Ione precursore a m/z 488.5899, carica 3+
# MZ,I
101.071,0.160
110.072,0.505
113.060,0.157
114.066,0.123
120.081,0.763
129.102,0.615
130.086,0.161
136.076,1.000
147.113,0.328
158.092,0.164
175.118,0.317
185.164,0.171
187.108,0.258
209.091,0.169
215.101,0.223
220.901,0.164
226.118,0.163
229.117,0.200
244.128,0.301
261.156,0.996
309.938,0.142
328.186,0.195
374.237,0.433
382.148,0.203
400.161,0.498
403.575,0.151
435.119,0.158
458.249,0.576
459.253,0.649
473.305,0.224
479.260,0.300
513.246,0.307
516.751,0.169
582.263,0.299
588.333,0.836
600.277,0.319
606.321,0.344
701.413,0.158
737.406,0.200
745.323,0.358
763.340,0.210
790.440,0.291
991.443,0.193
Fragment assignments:
| m/z | ion |
|---|---|
| 147.113 | y1 |
| 261.156 | y2 |
| 374.237 | y3 |
| 473.305 | y4 |
| 588.333 | y5 |
| 701.413 | y6 |
| 400.161 | b3 |
| 513.246 | b4 |
| 600.277 | b5 |
| 763.340 | b6 |
| 991.443 | b8 |
| 129.102 | y1-H2O |
| 130.086 | y1-NH3 |
| 244.128 | y2-NH3 |
| 382.148 | b3-H2O |
| 582.263 | b5-H2O |
| 745.323 | b6-H2O |
| 187.108 | int(DV-CO) |
| 215.101 | int(DV) |
| 229.117 | int(LD) |
| 328.186 | int(LDV) |
| 110.072 | imm(H) |
| 120.081 | imm(F) |
| 136.076 | imm(Y) |
First choice: FDHLSYLDVINK
Reliability: 0.99
Other contenders: none close
Elemental formula: C68H102N16O20; Monoisotopic mass: 1462.7456 Da; Mass error: +1.5 ppm; Share of listed intensity explained: 68%; Bonds covered: 9 of 11; Protein match: Uridylate kinase (pyrH, E6MF55); Location: 178-189; Order not shown by the fragments: F1-H3

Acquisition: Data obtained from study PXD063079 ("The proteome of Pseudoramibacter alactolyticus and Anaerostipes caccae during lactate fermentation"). The study covers Anaerostipes caccae and Pseudoramibacter alactolyticus. Sample conditions: material: cells; time: mid-exponential phase. Cleaved with trypsin. Fragmentation: HCD; instrument: Q Exactive.